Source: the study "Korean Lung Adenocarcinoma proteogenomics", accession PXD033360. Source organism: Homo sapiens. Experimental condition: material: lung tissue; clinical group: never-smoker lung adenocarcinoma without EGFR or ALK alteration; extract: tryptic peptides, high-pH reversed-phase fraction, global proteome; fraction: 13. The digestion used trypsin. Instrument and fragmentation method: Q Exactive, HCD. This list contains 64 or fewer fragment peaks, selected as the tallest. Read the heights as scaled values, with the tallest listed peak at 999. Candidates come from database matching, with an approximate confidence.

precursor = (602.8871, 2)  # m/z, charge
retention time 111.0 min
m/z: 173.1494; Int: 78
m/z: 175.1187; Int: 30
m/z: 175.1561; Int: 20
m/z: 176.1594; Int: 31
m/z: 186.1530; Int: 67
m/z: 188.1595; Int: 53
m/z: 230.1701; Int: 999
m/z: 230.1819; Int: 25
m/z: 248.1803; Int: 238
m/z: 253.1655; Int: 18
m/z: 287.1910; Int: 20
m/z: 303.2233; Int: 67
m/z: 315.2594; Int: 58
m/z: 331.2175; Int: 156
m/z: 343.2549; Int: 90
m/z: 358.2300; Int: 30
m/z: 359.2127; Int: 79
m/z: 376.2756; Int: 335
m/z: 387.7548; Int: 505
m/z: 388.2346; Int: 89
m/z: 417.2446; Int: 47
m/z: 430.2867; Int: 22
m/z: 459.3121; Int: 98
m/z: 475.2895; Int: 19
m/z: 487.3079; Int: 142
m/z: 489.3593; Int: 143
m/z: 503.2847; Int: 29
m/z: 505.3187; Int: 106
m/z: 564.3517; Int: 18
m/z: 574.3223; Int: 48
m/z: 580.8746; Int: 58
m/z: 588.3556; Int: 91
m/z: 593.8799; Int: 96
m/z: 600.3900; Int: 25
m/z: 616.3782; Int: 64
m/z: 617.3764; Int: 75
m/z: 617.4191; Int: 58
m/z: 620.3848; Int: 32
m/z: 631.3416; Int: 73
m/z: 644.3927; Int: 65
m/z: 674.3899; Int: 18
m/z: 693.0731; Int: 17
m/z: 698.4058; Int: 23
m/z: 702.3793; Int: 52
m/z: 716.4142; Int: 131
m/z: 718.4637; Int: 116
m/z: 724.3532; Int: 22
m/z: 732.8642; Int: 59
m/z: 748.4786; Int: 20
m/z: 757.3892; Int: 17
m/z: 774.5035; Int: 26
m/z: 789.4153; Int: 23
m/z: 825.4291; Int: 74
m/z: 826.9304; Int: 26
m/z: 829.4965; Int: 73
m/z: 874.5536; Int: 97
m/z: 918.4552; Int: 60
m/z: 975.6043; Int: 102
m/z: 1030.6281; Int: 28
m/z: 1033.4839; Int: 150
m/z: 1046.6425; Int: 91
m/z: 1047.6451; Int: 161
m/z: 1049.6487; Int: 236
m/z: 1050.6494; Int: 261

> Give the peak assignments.
| m/z | ion |
|---|---|
| 376.28 | y1 +K[TMT6plex] |
| 489.36 | y2 +L |
| 617.42 | y3 +Q |
| 718.46 | y4 +T |
| 874.55 | y6 +GV |
| 331.22 | b1 +[TMT6plex]-T |
| 388.23 | b2 +G |
| 487.31 | b3 +V |
| 588.36 | b4 +T |
| 716.41 | b5 +Q |
| 829.50 | b6 +L |
| 600.39 | y3-NH3 |
| 698.41 | b5-H2O |
| 303.22 | a1 |
| 459.31 | a3 |
| 593.88 | p-H2O 2+ |
| 230.17 | whole tag |

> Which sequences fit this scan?
[TMT6plex]-TGVTQLK[TMT6plex], firm
Probably co-isolated: [TMT6plex]-LC[Carbamidomethyl]AGASEDIREK[TMT6plex] (3+), giving b2 503.28, y2 505.32, b3 574.32, b4 631.34, b5 702.38, y4 774.50, b6 789.42, b7 918.46, b8 1033.48